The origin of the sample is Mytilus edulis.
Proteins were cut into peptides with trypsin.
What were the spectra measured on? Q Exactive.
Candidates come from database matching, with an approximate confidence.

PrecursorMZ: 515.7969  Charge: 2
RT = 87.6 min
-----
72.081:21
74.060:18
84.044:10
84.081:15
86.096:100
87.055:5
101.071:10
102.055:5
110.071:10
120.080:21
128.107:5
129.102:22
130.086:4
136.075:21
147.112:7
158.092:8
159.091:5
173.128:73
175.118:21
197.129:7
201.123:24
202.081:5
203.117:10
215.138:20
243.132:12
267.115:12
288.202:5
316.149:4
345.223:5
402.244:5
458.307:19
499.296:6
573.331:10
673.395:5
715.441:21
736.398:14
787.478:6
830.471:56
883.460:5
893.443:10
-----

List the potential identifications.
{"TVDSLLNLR": "firm, 99%"}

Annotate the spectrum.
72.081 (V immonium), 74.060 (a1), 86.096 (L/I immonium), 87.055 (N immonium), 158.092 (y1-NH3), 173.128 (a2), 175.118 (y1), 201.123 (b2), 288.202 (y2), 316.149 (b3), 402.244 (y3), 715.441 (y6), 830.471 (y7)
Another precursor seems to contribute: M[Oxidation]FYDLGIR, 2+, precursor 515.75. Ions: 345.223 (y3), 458.307 (y4), 573.331 (y5), 736.398 (y6), 883.460 (y7)